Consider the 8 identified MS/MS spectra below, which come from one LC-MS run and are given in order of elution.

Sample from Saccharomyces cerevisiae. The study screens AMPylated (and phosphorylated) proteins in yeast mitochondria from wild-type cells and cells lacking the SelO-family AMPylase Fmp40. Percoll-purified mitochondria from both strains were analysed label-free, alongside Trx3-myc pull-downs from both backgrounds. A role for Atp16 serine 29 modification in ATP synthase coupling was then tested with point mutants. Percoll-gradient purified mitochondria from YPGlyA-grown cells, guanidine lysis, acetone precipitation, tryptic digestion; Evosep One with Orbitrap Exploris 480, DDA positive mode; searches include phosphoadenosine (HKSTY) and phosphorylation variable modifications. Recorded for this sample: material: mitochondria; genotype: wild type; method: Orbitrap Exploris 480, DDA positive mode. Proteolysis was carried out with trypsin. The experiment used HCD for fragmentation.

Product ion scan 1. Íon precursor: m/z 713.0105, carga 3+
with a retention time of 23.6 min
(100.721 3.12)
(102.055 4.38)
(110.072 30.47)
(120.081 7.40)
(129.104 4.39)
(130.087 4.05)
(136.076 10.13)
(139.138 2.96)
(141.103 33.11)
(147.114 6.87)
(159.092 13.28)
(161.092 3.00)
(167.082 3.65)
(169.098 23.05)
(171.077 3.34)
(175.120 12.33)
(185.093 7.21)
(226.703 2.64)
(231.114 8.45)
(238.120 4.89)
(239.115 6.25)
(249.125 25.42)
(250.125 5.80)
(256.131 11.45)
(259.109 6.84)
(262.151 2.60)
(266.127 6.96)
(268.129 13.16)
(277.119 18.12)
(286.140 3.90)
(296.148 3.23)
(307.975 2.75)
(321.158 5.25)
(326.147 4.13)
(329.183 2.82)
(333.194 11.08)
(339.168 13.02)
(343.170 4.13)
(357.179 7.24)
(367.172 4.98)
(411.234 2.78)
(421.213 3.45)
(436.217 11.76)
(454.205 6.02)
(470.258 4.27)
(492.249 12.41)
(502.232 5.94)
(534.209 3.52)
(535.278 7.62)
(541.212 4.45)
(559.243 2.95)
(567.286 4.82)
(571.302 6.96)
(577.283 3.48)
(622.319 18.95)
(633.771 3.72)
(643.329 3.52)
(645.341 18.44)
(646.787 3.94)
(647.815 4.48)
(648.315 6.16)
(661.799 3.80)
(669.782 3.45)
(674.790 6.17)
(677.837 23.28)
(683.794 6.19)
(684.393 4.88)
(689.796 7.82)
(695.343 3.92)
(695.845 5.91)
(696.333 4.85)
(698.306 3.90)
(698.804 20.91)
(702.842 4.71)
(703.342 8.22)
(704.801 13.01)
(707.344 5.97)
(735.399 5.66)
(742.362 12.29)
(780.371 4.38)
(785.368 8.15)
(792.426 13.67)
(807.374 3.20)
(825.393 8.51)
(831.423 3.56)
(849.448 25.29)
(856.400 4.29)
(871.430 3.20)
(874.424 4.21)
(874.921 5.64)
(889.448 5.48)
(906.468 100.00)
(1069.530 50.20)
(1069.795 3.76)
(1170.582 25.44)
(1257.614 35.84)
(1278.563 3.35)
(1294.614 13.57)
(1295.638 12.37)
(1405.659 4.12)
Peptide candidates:
- EFISTHQPDSSSHLTHWK, high, 99%
Ions assigned:
immonium H	110.072
a(2)	249.125
b(2)	277.119
y(11)	1294.614
immonium W	159.092
y(2)	333.194
b(7)-H2O	825.393
y(12)-NH3++	703.342
immonium F	120.081
y(4)	571.302
y(1)	147.114
b(2)-H2O	259.109
y(11)++ M+1	648.315
STHQ internal	454.205
precursor-NH3+++	707.344
y(15)++ M+1	874.921
THQ internal	367.172
y(5)	684.393
y(12)-H2O++	702.842
y(11)++	647.815
y(1)-H2O	129.104
y(13)++	780.371
a(1)	102.055
y(3)	470.258
y(15)++	874.424
STH internal	326.147
y(12)-NH3	1405.659
y(1)-NH3	130.087
y(6)++	411.234
Likely co-fragmented peptide: APSTYGGGLSVSSSR/2 at m/z 713.36, with b(2) 169.098, y(1) 175.120, b(3) 256.131, y(2) 262.151, b(4) 357.179, y(4) 436.217, y(6) 622.319, y(7) 735.399, y(8) 792.426, y(9) 849.448, y(10) 906.468, y(11) 1069.530, y(12) 1170.582, y(13) 1257.614

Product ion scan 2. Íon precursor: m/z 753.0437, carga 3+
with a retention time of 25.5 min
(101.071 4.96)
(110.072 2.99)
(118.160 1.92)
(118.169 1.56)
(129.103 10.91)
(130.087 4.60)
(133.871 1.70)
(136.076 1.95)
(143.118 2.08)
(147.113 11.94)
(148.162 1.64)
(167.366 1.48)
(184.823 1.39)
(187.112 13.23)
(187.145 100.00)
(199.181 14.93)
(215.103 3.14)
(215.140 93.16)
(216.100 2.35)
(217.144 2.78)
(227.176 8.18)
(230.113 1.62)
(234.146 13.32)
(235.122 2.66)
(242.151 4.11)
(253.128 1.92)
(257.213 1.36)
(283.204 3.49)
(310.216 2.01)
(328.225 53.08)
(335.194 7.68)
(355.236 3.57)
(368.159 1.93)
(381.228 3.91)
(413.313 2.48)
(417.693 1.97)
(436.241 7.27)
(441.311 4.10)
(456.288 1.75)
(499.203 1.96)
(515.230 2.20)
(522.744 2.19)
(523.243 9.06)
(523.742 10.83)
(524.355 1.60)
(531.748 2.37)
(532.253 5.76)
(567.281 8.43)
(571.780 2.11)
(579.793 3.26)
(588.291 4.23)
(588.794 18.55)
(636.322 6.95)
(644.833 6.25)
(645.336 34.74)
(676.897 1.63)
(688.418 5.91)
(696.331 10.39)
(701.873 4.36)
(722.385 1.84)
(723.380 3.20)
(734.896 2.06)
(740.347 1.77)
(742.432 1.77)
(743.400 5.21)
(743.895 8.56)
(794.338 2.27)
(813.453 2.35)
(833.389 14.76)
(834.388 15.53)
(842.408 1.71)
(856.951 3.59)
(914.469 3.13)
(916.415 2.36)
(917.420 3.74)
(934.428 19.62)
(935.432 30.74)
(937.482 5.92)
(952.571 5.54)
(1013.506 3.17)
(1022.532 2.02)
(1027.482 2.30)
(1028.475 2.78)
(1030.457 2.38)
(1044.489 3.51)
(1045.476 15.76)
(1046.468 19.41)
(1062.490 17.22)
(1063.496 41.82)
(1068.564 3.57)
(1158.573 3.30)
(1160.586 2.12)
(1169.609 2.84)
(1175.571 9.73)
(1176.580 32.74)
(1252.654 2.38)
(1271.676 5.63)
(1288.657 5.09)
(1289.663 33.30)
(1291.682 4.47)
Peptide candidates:
- DVNTDSSGEGQSKPIFITPHK, fairly high, 90%
Ions assigned:
a(2)	187.112
y(1)	147.113
y(1)-H2O	129.103
y(8)	952.571
immonium Q	101.071
y(1)-NH3	130.087
y(3)	381.228
y(16)++	856.951
y(19)-NH3++	1013.506
b(2)	215.103
y(17)++	914.469
immonium H	110.072
y(15)++	813.453
y(6)	742.432
y(12)++	676.897

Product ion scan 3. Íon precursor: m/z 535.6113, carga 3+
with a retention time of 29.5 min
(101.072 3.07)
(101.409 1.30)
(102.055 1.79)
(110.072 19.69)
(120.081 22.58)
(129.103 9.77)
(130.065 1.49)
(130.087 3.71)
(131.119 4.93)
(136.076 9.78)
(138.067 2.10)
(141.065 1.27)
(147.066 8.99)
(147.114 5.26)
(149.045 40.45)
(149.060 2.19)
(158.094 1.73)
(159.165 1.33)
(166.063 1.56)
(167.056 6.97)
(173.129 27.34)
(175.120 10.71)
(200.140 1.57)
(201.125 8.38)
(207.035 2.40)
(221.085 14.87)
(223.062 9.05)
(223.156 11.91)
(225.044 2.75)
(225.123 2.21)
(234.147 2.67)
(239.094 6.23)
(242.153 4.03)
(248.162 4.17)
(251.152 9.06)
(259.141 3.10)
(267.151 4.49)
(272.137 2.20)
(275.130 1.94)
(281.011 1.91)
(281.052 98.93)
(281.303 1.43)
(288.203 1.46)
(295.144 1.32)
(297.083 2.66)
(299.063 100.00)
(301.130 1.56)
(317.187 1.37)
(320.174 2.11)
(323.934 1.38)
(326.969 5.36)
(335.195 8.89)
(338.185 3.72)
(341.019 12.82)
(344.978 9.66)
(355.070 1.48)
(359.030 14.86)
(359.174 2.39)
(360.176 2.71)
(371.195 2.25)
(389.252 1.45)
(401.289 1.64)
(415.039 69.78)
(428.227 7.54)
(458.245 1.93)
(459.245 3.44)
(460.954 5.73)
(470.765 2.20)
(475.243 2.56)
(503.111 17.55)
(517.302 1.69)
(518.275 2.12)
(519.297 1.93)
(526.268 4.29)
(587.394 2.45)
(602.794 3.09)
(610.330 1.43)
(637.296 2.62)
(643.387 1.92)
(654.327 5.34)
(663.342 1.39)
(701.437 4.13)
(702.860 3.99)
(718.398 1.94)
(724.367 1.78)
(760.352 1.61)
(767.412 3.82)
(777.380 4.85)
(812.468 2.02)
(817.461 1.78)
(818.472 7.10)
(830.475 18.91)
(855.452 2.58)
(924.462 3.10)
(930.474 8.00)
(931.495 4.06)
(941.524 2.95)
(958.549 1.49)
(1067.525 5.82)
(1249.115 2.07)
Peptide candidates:
- SLSIHHYIQTYSR, high, 99%
Ions assigned:
a(2)	173.129
immonium H	110.072
y(1)	175.120
immonium Y	136.076
b(2)	201.125
y(7)	930.474
y(8)	1067.525
y(5)	654.327
y(4)	526.268
y(11)++	702.860
y(6)	767.412
b(6)++	338.185
y(9)++	602.794
immonium Q	101.072
y(5)-NH3	637.296
y(1)-NH3	158.094
b(11)-H2O++	663.342
Likely co-fragmented peptide: LQENSVILR/2 at m/z 536.31, with b(2) 242.153, y(2) 288.203, b(3) 371.195, y(3) 401.289, y(5) 587.394, y(6) 701.437, y(7) 830.475

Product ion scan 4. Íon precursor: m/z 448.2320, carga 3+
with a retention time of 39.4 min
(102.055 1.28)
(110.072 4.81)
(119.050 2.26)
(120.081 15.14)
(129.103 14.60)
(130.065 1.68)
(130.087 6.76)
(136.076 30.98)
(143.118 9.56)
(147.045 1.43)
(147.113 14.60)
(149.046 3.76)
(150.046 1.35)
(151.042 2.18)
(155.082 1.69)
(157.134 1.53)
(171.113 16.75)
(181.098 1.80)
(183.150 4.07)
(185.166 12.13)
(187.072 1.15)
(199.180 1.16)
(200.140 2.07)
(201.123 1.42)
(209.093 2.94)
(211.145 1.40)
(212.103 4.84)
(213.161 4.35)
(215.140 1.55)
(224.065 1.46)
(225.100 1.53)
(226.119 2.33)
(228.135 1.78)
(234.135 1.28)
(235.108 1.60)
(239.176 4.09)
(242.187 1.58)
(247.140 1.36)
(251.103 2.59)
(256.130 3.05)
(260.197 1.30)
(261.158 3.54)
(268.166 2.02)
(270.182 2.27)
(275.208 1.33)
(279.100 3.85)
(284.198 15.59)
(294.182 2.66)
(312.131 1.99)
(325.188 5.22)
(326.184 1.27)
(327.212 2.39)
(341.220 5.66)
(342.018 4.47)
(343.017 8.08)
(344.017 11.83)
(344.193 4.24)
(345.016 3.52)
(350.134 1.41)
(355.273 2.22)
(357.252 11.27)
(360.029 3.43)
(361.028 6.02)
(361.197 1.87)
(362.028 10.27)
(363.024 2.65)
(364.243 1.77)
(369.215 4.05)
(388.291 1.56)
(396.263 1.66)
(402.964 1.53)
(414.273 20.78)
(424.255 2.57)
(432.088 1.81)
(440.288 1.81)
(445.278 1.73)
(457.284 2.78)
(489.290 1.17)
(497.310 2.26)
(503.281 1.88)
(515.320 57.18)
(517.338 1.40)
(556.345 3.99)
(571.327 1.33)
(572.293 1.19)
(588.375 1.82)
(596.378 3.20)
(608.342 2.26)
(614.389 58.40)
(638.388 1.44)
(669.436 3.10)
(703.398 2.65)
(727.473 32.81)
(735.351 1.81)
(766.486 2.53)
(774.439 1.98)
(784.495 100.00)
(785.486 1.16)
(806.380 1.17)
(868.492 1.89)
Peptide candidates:
- YSSHFLYALNK, fairly high, 90%
Ions assigned:
immonium Y	136.076
immonium F	120.081
y(1)-H2O	129.103
y(1)	147.113
y(1)-NH3	130.087
immonium H	110.072
y(2)	261.158
b(2)	251.103
y(5)	608.342
y(7)	868.492
y(8)++	503.281
b(6)	735.351
y(4)	445.278

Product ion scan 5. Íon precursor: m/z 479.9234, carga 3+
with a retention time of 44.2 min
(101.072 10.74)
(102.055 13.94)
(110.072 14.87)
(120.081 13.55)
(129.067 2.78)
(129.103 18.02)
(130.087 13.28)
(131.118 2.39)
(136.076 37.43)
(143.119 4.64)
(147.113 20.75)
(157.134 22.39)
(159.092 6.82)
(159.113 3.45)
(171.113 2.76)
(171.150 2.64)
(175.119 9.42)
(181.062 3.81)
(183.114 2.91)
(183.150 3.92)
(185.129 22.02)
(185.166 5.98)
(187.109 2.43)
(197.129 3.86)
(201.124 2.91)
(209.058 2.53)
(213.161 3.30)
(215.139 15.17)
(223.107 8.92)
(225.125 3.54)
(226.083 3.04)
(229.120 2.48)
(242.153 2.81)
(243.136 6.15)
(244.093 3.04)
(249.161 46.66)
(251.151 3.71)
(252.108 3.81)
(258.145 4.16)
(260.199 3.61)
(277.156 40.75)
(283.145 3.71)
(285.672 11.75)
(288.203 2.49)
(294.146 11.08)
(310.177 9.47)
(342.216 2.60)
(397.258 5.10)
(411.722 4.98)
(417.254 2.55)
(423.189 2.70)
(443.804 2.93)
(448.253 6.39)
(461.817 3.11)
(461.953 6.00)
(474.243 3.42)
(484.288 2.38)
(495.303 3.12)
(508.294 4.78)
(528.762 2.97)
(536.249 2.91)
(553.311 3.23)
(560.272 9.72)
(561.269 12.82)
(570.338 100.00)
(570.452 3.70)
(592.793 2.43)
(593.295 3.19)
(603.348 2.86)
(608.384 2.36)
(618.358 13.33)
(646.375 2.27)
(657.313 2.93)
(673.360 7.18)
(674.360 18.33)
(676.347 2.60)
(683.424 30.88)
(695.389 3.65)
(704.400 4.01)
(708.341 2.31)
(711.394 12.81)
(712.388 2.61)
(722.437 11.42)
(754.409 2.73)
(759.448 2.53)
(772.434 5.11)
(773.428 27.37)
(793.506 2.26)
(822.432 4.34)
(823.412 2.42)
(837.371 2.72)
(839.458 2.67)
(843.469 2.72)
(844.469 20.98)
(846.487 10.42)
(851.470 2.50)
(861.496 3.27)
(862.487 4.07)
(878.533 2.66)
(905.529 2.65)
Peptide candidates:
- ENIELQWQHLK, fairly high, 90%
Ions assigned:
y(1)	147.113
y(1)-H2O	129.103
immonium H	110.072
a(1)	102.055
y(1)-NH3	130.087
y(5)	711.394
immonium Q	101.072
immonium W	159.092
y(3)	397.258
y(6)-NH3++	411.722
y(4)-NH3	508.294
y(6)-NH3	822.432
y(2)	260.199
precursor-NH3+++	474.243
b(2)-H2O	226.083
b(2)	244.093
y(6)	839.458

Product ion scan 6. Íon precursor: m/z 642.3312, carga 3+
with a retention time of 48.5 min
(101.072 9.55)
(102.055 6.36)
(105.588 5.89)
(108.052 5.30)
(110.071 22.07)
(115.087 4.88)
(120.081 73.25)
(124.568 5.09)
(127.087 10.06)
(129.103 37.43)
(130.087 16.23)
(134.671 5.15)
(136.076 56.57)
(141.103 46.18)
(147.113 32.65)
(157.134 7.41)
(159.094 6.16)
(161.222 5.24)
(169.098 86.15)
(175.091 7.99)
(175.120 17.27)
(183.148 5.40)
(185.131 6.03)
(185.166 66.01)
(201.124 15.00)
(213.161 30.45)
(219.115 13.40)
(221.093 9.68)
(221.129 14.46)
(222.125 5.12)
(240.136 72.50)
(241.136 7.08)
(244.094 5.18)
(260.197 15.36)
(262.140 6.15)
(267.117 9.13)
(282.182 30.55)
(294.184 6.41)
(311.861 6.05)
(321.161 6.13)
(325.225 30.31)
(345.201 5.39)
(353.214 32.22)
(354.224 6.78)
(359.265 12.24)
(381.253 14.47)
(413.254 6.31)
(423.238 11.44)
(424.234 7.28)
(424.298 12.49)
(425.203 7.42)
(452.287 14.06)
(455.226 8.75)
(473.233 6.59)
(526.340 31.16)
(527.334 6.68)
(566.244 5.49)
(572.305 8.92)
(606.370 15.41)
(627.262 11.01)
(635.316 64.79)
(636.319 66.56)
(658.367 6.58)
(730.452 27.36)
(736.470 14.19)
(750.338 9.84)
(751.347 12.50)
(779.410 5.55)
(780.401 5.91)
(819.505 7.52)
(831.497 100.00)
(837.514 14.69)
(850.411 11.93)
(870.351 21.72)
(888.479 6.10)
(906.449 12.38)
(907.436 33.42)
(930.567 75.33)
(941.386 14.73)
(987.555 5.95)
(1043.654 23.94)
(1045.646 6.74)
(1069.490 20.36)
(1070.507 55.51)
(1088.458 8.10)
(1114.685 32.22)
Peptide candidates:
- KQGVLPLTFANESDYDK, high, 99%
Ions assigned:
immonium F	120.081
b(2)-NH3	240.136
precursor-H2O+++	636.319
immonium Y	136.076
y(1)-H2O	129.103
y(1)	147.113
b(5)	526.340
y(7)	870.351
y(1)-NH3	130.087
b(6)-NH3	606.370
y(8)	941.386
b(8)	837.514
b(7)	736.470
y(5)	627.262
immonium Q	101.072
y(9)	1088.458
b(8)-H2O	819.505
y(3)	425.203
immonium E	102.055
b(4)	413.254
y(2)	262.140

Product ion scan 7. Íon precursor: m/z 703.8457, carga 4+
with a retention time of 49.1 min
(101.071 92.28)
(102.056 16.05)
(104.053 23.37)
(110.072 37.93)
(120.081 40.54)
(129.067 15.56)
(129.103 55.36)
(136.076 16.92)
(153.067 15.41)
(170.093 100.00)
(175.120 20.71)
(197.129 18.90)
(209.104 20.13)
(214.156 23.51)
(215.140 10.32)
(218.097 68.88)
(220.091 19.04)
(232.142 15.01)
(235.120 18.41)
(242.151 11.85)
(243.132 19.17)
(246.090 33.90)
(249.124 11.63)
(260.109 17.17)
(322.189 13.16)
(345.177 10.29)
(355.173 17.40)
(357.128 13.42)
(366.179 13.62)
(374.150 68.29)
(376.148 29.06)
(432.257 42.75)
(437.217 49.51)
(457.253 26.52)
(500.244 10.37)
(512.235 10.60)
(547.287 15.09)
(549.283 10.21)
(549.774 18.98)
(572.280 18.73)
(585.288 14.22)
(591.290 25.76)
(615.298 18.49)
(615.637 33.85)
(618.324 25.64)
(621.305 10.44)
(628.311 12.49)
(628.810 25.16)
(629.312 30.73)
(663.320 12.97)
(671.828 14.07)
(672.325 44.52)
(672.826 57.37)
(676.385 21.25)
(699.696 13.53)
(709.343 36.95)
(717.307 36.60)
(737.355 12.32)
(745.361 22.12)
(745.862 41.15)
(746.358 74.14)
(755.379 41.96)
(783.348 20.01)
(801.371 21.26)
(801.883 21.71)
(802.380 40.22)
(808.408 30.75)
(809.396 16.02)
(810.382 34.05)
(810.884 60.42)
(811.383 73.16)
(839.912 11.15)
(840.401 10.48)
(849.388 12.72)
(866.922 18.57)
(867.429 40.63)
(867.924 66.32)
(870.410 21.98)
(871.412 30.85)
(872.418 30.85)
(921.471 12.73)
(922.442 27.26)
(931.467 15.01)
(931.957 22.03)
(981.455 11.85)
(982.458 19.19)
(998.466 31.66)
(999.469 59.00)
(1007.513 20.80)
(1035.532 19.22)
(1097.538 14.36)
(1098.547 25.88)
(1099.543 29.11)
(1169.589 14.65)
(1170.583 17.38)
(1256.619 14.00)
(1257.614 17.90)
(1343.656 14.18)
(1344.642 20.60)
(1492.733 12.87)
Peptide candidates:
- SKEQEDPHAIAEDDIVNIVHDAPNR, fairly high, 90%
Ions assigned:
immonium Q	101.071
immonium H	110.072
y(6)	709.343
b(6)	717.307
y(7)	808.408
y(4)	457.253
y(1)	175.120
b(14)++	783.348
y(9)	1035.532
y(5)	572.280
y(6)++	355.173
y(21)++	1170.583
immonium E	102.056
y(17)++	931.467
y(20)-NH3++	1097.538
b(3)	345.177

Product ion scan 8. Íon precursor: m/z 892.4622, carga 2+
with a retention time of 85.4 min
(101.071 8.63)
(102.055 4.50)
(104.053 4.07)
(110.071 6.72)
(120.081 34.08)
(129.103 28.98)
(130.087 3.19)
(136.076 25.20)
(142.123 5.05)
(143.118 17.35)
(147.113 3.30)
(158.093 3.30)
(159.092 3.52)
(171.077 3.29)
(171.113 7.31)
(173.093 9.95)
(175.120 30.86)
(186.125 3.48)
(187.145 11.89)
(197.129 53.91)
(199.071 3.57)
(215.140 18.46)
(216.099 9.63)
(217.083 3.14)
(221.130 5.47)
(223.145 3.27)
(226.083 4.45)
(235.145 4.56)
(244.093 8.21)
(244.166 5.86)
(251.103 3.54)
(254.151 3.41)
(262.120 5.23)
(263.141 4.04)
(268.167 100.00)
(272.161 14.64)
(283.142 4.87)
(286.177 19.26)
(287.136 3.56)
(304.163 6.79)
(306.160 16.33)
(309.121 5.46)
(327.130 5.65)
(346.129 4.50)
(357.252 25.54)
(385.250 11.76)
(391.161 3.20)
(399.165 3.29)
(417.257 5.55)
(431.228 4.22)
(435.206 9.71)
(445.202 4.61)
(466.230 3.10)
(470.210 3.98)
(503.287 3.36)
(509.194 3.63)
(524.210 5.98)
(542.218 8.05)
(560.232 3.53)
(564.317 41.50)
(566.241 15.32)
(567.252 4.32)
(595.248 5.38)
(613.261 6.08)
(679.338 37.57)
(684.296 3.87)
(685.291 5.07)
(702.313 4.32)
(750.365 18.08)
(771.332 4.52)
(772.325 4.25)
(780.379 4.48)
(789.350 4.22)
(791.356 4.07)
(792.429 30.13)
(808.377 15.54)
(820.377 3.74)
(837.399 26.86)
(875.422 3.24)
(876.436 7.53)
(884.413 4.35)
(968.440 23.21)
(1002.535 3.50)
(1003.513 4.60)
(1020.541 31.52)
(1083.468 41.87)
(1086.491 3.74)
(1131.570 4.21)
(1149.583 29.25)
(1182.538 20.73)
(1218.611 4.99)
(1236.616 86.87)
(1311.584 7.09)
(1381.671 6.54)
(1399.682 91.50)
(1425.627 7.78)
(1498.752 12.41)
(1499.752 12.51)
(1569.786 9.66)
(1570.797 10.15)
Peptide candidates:
- LTAVYSEEVLDFIER, high, 99%
Ions assigned:
b(3)-H2O	268.167
y(11)	1399.682
y(10)	1236.616
b(2)-H2O	197.129
y(4)	564.317
y(5)	679.338
immonium F	120.081
y(8)	1020.541
y(1)	175.120
y(6)	792.429
y(9)	1149.583
a(4)	357.252
immonium Y	136.076
b(3)	286.177
b(2)	215.140
AV-CO internal	143.118
TAV internal	272.161
y(12) M+1	1499.752
y(12)	1498.752
a(2)	187.145
b(4)	385.250
y(13) M+1	1570.797
TA internal	173.093
y(13)	1569.786
AV internal	171.113
y(2)	304.163
y(11)-H2O	1381.671
y(10)-H2O	1218.611
y(8)-NH3	1003.513
VY-CO internal	235.145
immonium E	102.055
y(9)-H2O	1131.570
VY internal	263.141
YSEE internal	509.194
SE-H2O internal	199.071
y(2)-NH3	287.136
YS internal	251.103
y(8)-H2O	1002.535
TAV-H2O internal	254.151
y(1)-NH3	158.093
b(8)-H2O	875.422
SE internal	217.083